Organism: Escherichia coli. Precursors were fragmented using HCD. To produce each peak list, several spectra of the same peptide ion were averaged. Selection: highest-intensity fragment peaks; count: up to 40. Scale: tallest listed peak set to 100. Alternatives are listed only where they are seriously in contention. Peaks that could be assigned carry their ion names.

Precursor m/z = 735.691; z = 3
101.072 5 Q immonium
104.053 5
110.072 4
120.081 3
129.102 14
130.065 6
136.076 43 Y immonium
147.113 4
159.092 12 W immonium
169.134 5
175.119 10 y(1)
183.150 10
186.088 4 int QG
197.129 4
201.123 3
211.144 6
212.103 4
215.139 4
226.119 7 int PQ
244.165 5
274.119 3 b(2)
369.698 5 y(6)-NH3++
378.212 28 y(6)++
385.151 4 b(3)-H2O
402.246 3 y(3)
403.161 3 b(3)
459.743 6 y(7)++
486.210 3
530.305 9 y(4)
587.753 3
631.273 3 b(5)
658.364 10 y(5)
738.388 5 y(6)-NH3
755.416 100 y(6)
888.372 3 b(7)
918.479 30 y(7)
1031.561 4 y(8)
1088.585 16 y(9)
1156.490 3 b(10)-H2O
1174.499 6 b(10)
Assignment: WSELDEQTQGLYPQQNLR (confidence 99%)
Share of listed intensity explained: 79%